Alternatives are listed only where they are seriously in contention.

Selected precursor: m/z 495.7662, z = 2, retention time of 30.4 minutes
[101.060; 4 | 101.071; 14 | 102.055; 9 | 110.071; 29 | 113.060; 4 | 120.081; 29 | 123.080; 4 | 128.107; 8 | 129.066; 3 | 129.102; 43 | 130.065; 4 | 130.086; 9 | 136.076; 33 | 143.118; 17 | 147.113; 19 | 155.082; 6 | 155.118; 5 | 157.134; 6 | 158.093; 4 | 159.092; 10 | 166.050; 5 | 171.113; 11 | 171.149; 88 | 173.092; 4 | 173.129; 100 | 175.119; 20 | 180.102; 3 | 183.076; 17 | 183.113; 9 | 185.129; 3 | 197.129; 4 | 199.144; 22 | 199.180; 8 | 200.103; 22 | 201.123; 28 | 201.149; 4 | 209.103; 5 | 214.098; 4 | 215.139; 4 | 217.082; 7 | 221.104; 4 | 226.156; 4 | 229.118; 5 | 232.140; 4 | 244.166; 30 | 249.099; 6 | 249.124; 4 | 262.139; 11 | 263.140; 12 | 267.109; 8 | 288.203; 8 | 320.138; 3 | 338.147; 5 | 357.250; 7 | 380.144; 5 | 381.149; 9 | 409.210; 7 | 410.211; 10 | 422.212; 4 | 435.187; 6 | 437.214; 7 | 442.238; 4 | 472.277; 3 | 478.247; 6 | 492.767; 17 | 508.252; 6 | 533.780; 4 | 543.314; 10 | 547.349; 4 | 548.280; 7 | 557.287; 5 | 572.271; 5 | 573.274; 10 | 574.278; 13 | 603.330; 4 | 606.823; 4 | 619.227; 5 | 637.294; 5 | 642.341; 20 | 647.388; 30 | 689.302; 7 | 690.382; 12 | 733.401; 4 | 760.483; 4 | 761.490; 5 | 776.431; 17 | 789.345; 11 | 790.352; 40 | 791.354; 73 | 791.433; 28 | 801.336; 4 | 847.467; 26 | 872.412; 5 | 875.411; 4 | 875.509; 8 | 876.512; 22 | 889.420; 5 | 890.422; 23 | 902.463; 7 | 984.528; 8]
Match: AQTFADLPK
Confidence: very high, 99%
Competing matches: nothing close
Modified residues: none
Calculated mass: 989.5182 Da
Error: -0.4 ppm
Intensity explained: 20%
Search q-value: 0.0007
Source protein: Adenylosuccinate synthetase (purA, D6B9P2)
Neutral mass: 989.518 Da
Stretches of unproven order: A1-Q2
Matched peaks: Q immonium at 101.071; F immonium at 120.081; y1-H2O at 129.102; y1-NH3 at 130.086; y1 at 147.113; b2-NH3 at 183.076; b2 at 200.103; y2-H2O at 226.156; y2 at 244.166; y3 at 357.250; y4 at 472.277; y5 at 543.314; y6 at 690.382; y7 at 791.433; y8-NH3 at 902.463

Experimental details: The digesting enzyme was trypsin. Instrument = Orbitrap Exploris 480; fragmentation = HCD.